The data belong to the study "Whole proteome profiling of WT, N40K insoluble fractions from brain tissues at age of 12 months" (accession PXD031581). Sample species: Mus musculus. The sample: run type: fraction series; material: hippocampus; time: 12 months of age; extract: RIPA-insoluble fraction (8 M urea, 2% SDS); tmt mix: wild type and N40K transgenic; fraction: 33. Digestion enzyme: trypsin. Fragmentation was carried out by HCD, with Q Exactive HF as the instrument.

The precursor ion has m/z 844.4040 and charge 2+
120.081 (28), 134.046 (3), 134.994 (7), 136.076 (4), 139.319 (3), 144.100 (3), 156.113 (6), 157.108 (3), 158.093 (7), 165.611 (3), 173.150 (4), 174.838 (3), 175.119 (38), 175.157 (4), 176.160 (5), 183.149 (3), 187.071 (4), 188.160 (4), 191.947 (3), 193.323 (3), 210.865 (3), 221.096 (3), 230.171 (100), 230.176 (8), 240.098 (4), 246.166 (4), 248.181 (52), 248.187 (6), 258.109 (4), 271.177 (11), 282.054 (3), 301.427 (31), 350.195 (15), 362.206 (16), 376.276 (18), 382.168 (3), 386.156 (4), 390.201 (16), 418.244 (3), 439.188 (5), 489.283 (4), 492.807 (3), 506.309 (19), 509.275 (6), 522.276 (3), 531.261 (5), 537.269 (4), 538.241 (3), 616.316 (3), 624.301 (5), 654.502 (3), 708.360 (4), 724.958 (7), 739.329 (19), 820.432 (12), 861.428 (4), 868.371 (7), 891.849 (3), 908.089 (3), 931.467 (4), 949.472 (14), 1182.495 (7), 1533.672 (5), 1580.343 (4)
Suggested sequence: (tmt)-C(cam)FSDEQGEAFLR
Posterior probability: 99%
Modifications: a TMT 6/10/11-plex tag on the N-terminus and carbamidomethylation on C1
Chemical formula: C70[13C]4H111N18[15N]O24S
Calculated monoisotopic mass: 1686.7875 Da
Mass error: +3.5 ppm
Share of listed intensity explained: 55%
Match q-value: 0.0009
From protein: TNFAIP3-interacting protein 2 (Tnip2, Q99JG7)
Location: 412-423
Protein's organism: Mus musculus
Precursor neutral mass: 1686.793 Da
Residues the ladder does not order: Q6-E8, A9-L11
Interpreted peaks:
imm(F) 120.081
y(1)-H2O 157.108
y(1)-NH3 158.093
y(1) 175.119
intact tag 230.171
int(GEA-H2O) 240.098
int(GEA) 258.109
y(2)-NH3 271.177
a(1) 362.206
b(1) 390.201
y(3)-NH3 418.244
y(4)-NH3 489.283
y(4) 506.309
a(2) 509.275
b(2) 537.269
b(3) 624.301
b(4) 739.329
y(7) 820.432
b(5) 868.371
y(8)-H2O 931.467
y(8) 949.472
b(8) 1182.495